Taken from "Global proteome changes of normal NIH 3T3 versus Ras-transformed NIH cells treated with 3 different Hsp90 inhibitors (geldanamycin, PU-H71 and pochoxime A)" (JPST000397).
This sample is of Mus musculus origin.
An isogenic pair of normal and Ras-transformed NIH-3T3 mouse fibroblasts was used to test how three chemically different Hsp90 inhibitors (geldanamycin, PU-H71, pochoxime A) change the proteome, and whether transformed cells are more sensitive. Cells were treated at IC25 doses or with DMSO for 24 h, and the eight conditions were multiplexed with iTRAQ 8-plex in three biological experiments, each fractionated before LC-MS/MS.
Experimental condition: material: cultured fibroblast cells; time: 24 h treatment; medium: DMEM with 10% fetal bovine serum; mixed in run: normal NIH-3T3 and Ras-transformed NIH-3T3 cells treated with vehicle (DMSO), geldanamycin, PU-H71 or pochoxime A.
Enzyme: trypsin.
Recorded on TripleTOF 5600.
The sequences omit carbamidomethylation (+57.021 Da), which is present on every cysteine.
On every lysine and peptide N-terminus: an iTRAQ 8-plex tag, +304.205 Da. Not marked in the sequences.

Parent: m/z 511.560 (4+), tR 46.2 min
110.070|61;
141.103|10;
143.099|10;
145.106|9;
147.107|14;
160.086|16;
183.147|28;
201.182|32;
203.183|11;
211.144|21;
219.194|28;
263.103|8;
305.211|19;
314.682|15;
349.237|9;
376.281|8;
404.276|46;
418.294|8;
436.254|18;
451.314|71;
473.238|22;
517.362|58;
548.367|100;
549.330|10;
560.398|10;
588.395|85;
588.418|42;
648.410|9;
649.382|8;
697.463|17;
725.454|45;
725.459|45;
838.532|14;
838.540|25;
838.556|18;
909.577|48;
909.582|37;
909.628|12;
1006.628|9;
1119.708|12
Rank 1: VLAHLAPLFDNPK
Probability correct: 0.99
Chemical formula: C82[13C]14H155N23[15N]2O23
Calculated monoisotopic mass: 2042.2138 Da
Explained intensity: 64%
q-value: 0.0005
Species: Mus musculus
Residues whose order the peaks leave open: F9-N11
Peak assignments:
451.314: y1
548.367: y2
404.276: b1
517.362: b2
588.395: b3
725.459: b4
838.540: b5
909.582: b6
1006.628: b7
1119.708: b8
376.281: a1
560.398: a3
697.463: a4
183.147: internal-PL-CO
211.144: internal-PL
263.103: internal-FD
473.238: internal-PLFD
110.070: imm. H
305.211: intact tag